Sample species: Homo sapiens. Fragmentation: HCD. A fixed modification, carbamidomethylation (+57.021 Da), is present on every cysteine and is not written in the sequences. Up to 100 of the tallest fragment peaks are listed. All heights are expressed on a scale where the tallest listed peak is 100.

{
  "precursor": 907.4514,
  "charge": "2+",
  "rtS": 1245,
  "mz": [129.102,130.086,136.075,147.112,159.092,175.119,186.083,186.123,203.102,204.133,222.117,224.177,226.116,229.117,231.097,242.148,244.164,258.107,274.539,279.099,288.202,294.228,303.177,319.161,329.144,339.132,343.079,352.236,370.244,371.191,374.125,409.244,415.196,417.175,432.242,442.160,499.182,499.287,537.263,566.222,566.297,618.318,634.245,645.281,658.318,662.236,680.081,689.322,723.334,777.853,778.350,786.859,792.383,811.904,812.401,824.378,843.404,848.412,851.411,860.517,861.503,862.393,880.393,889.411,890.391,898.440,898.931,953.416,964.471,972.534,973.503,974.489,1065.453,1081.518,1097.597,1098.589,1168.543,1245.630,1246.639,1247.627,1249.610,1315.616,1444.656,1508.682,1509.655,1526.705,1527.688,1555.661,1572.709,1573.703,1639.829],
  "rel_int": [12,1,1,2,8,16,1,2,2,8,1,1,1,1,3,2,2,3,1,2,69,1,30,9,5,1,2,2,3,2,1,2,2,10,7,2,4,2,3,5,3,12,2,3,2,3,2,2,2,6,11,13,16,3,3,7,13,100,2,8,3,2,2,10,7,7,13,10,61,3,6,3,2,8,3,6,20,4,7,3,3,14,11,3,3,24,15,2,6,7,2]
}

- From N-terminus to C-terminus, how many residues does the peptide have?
  Number of residues: 14.

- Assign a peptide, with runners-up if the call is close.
  1. KLQEFSKEEEYDIR, almost certain, 99%

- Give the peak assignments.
  y2 = 288.202, b12 = 1526.705, y9 = 1168.543, y1 = 175.119, y10 = 1315.616, prec-NH3++ = 898.931, y13++ = 843.404, y12++ = 786.859, y12-NH3++ = 778.350, y11 = 1444.656, y7 = 953.416, y8 = 1081.518, prec-H2O++ = 898.440, y6 = 824.378, y12 isotope = 1573.703, y12 = 1572.709, b8-NH3 = 973.503, y12-H2O++ = 777.853, y4 = 566.297, b3 = 370.244, b12-H2O = 1508.682, b12-NH3 = 1509.655, y10++ = 658.318, int LQE = 371.191, b4 = 499.287, b3-H2O = 352.236, imm(Y) = 136.075, b2-H2O = 224.177